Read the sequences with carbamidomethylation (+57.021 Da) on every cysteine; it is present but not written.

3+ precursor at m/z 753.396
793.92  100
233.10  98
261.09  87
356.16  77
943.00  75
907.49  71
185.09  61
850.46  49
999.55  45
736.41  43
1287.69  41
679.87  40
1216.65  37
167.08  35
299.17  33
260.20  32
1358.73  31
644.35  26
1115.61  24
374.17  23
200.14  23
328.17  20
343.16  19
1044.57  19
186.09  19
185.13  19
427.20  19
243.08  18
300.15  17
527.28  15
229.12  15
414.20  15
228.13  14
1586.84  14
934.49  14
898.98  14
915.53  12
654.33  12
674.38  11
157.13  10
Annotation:
| m/z | ion |
|---|---|
| 793.92 | y14++ |
| 233.10 | a2+ |
| 261.09 | b2+ |
| 356.16 | b3-H2O+ |
| 943.00 | y17++ |
| 907.49 | y16++ |
| 850.46 | y15++ |
| 999.55 | y18++ |
| 736.41 | y13++ |
| 1287.69 | y11+ |
| 679.87 | y12++ |
| 1216.65 | y10+ |
| 299.17 | int. LAN |
| 260.20 | y2+ |
| 1358.73 | y12+ |
| 644.35 | y11++ |
| 1115.61 | y9+ |
| 374.17 | b3+ |
| 200.14 | int. NI-CO |
| 343.16 | int. NID |
| 1044.57 | y8+ |
| 186.09 | int. AN |
| 185.13 | int. LA |
| 427.20 | b4-H2O+ |
| 243.08 | b2-H2O+ |
| 300.15 | int. DLA |
| 229.12 | int. ID |
| 414.20 | int. ANID |
| 228.13 | int. NI |
| 1586.84 | y14+ |
| 934.49 | y17-NH3++ |
| 898.98 | y16-NH3++ |
| 915.53 | y7+ |
| 654.33 | b6-H2O+ |
| 674.38 | y5+ |
| 157.13 | int. LA-CO |
Assignment: EMLANIDLAATAEQLREELK (prob. 99%)
Modified residues: none
Calculated mass: 2257.1624 Da
Cleavages seen: 14 of 19
Source protein: DNA-directed RNA polymerase subunit beta' (rpoC, A1B017)
Residues: 190-209
Organism: Paracoccus denitrificans
Precursor neutral mass: 2257.166 Da
Order taken from the database: E1-M2, Q14-L15, R16-E18, L19-K20

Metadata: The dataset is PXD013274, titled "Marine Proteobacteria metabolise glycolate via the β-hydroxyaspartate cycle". Organism of origin: Paracoccus denitrificans PD1222. Mid-exponential cells in minimal medium with succinate or glycolate; SDS lysis with heat and sonication, TCEP reduction, iodoacetamide alkylation, SP3 cleanup, trypsin digestion, C18 desalting; LC-MS/MS on Q Exactive. Sample details: strain: PD1222; material: cells; time: mid-exponential phase; extract: SDS lysate, tryptic peptides (SP3). Digestion: trypsin. Spectrometer: Q Exactive.